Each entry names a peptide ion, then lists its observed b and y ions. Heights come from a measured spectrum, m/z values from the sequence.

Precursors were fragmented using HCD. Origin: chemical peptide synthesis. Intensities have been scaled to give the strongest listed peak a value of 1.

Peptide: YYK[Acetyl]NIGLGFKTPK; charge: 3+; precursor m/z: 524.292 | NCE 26
147.113; 0.020 y1 / 244.166; 0.080 y2 / 310.692; 0.020 y5^2 / 327.134; 0.070 b2 /
339.203; 0.100 y6^2 / 345.213; 0.040 y3 / 362.687; 0.010 b5^2 / 391.198; 0.060 b6^2 /
395.745; 0.050 y7^2 / 424.255; 0.080 y8^2 / 473.308; 0.030 y4 / 480.797; 0.030 y9^2 /
497.239; 0.080 b3 / 537.819; 0.210 y10^2 / 611.282; 0.100 b4 / 620.377; 0.050 y5 /
622.872; 1.000 y11^2 / 664.356; 0.030 b11^2 / 677.398; 0.270 y6 / 704.403; 0.580 y12^2 /
724.366; 0.030 b5 / 781.388; 0.110 b6 / 790.482; 0.070 y7 / 847.504; 0.120 y8 /
951.493; 0.010 b8 / 960.588; 0.030 y9 / 1074.631; 0.030 y10

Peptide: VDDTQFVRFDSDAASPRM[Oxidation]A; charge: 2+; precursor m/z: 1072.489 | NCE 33
215.103; 0.064 b2 / 237.090; 0.085 y2 / 330.130; 0.043 b3 / 431.177; 0.085 b4 /
490.244; 0.106 y4 / 559.236; 0.085 b5 / 577.276; 0.085 y5 / 648.313; 0.085 y6 /
706.304; 0.128 b6 / 719.350; 0.532 y7 / 793.375; 0.043 y14^2 / 857.404; 0.809 y15^2 /
907.928; 0.660 y16^2 / 921.409; 0.277 y9 / 954.448; 0.362 b17^2 / 961.474; 0.149 b8 /
965.442; 0.489 y17^2 / 1036.436; 0.064 y10 / 1183.505; 0.064 y11 / 1223.569; 0.766 b10 /
1425.628; 1.000 b12 / 1496.665; 0.064 b13 / 1567.702; 0.106 b14 / 1654.734; 0.192 b15

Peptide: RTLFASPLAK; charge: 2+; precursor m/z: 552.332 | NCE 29
147.113; 0.750 y1 / 218.150; 0.790 y2 / 338.692; 0.100 b6^2 / 387.219; 0.290 b7^2 /
428.287; 0.390 y4 / 443.761; 0.110 b8^2 / 479.279; 0.040 b9^2 / 515.319; 0.080 y5 /
518.309; 0.060 b4 / 586.356; 0.030 y6 / 589.346; 0.210 b5 / 676.378; 0.870 b6 /
733.424; 0.030 y7 / 886.515; 1.000 b8 / 947.556; 0.040 y9 / 957.552; 0.850 b9

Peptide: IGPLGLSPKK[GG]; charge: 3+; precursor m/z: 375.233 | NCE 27
171.113; 0.400 b2 / 243.655; 0.030 y3^2 / 261.156; 0.170 y1 / 268.166; 0.360 b3 /
287.171; 0.030 y4^2 / 381.250; 0.090 b4 / 389.251; 0.150 y2 / 438.271; 0.190 b5 /
477.293; 0.370 y8^2 / 486.303; 0.660 y3 / 505.803; 0.100 y9^2 / 551.355; 0.060 b6 /
573.336; 0.560 y4 / 686.420; 0.640 y5 / 743.441; 1.000 y6 / 856.525; 0.340 y7

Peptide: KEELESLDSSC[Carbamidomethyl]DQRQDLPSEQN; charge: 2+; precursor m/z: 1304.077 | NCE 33
133.061; 0.180 y1 / 258.145; 0.390 b2 / 261.119; 0.300 y2 / 387.187; 0.440 b3 /
390.162; 0.060 y3 / 477.194; 0.070 y4 / 500.271; 0.260 b4 / 574.247; 1.000 y5 /
629.314; 0.270 b5 / 687.331; 0.200 y6 / 716.346; 0.160 b6 / 829.430; 0.090 b7 /
944.457; 0.230 b8 / 960.916; 0.050 b16^2 / 1086.517; 0.060 y9 / 1214.576; 0.140 y10

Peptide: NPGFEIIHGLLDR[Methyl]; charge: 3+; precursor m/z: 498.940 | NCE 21
189.135; 0.022 y1 / 212.103; 0.267 b2 / 362.709; 0.200 y6^2 / 417.246; 0.022 y3 /
419.251; 0.244 y7^2 / 454.735; 0.067 b8^2 / 475.793; 0.933 y8^2 / 540.314; 0.467 y9^2 /
587.351; 0.156 y5 / 613.848; 0.400 y10^2 / 642.359; 1.000 y11^2 / 690.885; 0.200 y12^2 /
724.410; 0.022 y6 / 771.404; 0.022 b7

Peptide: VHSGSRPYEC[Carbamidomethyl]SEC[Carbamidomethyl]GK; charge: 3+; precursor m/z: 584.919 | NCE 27
204.134; 0.010 y2 / 237.135; 0.230 b2 / 324.167; 0.020 b3 / 364.165; 0.030 y3 /
686.785; 0.010 y11^2 / 695.296; 0.010 b12^2 / 715.295; 0.110 y12^2 / 758.811; 1.000 y13^2 /
827.341; 0.030 y14^2

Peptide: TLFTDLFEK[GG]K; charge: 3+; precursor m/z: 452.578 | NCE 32
147.113; 0.090 y1 / 215.139; 0.720 b2 / 333.184; 0.070 y4^2 / 362.207; 0.140 b3 /
389.251; 0.770 y2 / 389.727; 0.030 y5^2 / 463.255; 0.040 b4 / 497.764; 0.040 y7^2 /
518.293; 0.680 y3 / 571.298; 0.050 y8^2 / 578.282; 0.190 b5 / 665.362; 1.000 y4 /
691.366; 0.040 b6 / 778.446; 0.350 y5 / 838.435; 0.010 b7 / 893.473; 0.630 y6 /
994.520; 0.280 y7 / 1141.589; 0.010 y8

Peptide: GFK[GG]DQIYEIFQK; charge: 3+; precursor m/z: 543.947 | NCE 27
147.113; 0.060 y1 / 205.097; 0.060 b2 / 268.166; 0.020 y4^2 / 275.171; 0.100 y2 /
345.664; 0.090 b5^2 / 402.206; 0.040 b6^2 / 414.219; 0.230 y6^2 / 422.240; 0.290 y3 /
447.235; 0.120 b3 / 470.761; 0.020 y7^2 / 483.738; 0.010 b7^2 / 535.324; 0.400 y4 /
548.259; 0.020 b8^2 / 562.262; 0.060 b4 / 664.366; 0.640 y5 / 690.321; 0.540 b5 /
713.372; 0.120 y10^2 / 803.405; 0.320 b6 / 827.430; 1.000 y6 / 940.514; 0.080 y7 /
966.468; 0.020 b7 / 1095.510; 0.040 b8

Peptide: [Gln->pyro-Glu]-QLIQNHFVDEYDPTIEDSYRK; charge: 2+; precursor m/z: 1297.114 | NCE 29
303.214; 0.010 y2 / 338.207; 0.020 b3 / 466.277; 0.040 y3 / 553.309; 0.240 y4 /
580.309; 0.030 b5 / 668.336; 0.080 y5 / 717.368; 0.250 b6 / 797.379; 0.100 y6 /
864.436; 0.190 b7 / 910.463; 0.030 y7 / 963.505; 0.180 b8 / 1007.463; 0.090 y16^2 /
1011.511; 0.010 y8 / 1064.484; 0.050 y17^2 / 1078.532; 0.190 b9 / 1108.563; 1.000 y9 /
1185.056; 0.010 y19^2 / 1207.574; 0.090 b10 / 1223.590; 0.100 y10 / 1224.061; 0.020 b20^2 /
1370.638; 0.050 b11 / 1386.654; 0.060 y11 / 1485.664; 0.390 b12 / 1515.696; 0.100 y12 /
1630.723; 0.090 y13 / 1729.792; 0.070 y14 / 1876.860; 0.040 y15

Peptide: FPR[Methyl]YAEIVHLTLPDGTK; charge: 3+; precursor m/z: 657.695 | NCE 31
147.113; 0.190 y1 / 248.160; 0.020 y2 / 305.182; 0.400 y3 / 389.698; 0.020 b6^2 /
420.209; 0.020 y4 / 446.240; 0.060 b7^2 / 491.272; 0.500 y9^2 / 517.262; 0.510 y5 /
540.806; 0.080 y10^2 / 564.303; 0.750 b9^2 / 597.348; 0.030 y11^2 / 620.846; 0.330 b10^2 /
630.346; 0.130 y6 / 671.369; 0.270 b11^2 / 727.911; 0.170 b12^2 / 731.393; 0.600 y7 /
778.388; 0.340 b6 / 778.920; 0.030 y14^2 / 833.951; 0.220 b14^2 / 844.477; 0.520 y8 /
862.462; 0.090 b15^2 / 891.472; 0.380 b7 / 912.986; 0.030 b16^2 / 981.536; 0.240 y9 /
990.541; 1.000 b8 / 1080.605; 0.020 y10 / 1127.600; 0.060 b9

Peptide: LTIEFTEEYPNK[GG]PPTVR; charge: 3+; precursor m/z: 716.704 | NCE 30
175.119; 0.060 y1 / 215.139; 0.380 b2 / 274.187; 0.020 y2 / 285.174; 0.080 y5^2 /
375.235; 0.020 y3 / 406.243; 0.040 y6^2 / 457.266; 0.050 b4 / 463.264; 0.030 y7^2 /
472.288; 0.100 y4 / 511.791; 0.520 y8^2 / 569.341; 1.000 y5 / 593.322; 0.180 y9^2 /
722.365; 0.050 y11^2 / 772.889; 0.070 y12^2 / 811.478; 0.090 y6 / 846.423; 0.100 y13^2 /
910.944; 0.070 y14^2 / 925.521; 0.080 y7 / 967.486; 0.030 y15^2 / 1018.010; 0.020 y16^2 /
1022.574; 0.940 y8 / 1185.637; 0.180 y9 / 1314.680; 0.080 y10 / 1443.723; 0.030 y11 /
1544.770; 0.020 y12

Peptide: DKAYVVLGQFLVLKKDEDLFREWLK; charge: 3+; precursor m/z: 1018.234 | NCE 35
147.113; 0.337 y1 / 244.129; 0.653 b2 / 260.197; 0.133 y2 / 315.166; 0.684 b3 /
478.230; 0.469 b4 / 496.290; 0.112 y7^2 / 575.319; 0.071 y4 / 577.298; 0.479 b5 /
676.366; 0.377 b6 / 731.420; 0.133 y5 / 739.886; 0.082 y11^2 / 789.451; 0.184 b7 /
803.933; 0.184 y12^2 / 860.475; 0.337 y13^2 / 878.488; 0.102 y6 / 910.009; 0.143 y14^2 /
966.551; 0.143 y15^2 / 974.531; 0.163 b9 / 991.572; 0.521 y7 / 1040.085; 0.214 y16^2 /
1106.599; 0.133 y8 / 1121.599; 0.092 b10 / 1132.625; 0.837 y18^2 / 1189.168; 0.969 y19^2 /
1235.642; 0.265 y9 / 1238.702; 1.000 y20^2 / 1239.691; 0.255 b21^2 / 1288.236; 0.633 y21^2 /
1350.669; 0.224 y10 / 1369.768; 0.439 y22^2 / 1478.764; 0.173 y11

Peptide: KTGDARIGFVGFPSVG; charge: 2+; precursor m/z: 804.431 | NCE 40
175.108; 0.396 y2 / 230.150; 0.077 b2 / 262.140; 0.286 y3 / 287.171; 0.044 b3 /
359.193; 1.000 y4 / 400.225; 0.044 b8^2 / 402.198; 0.088 b4 / 473.759; 0.110 b9^2 /
506.261; 0.044 y5 / 523.293; 0.055 b10^2 / 551.804; 0.198 b11^2 / 625.338; 0.088 b12^2 /
629.337; 0.187 b6 / 717.380; 0.077 b14^2 / 742.421; 0.044 b7 / 799.442; 0.110 b8 /
946.510; 0.275 b9 / 1045.579; 0.088 b10 / 1102.600; 0.593 b11 / 1206.663; 0.242 y12 /
1249.669; 0.297 b12 / 1378.711; 0.055 y14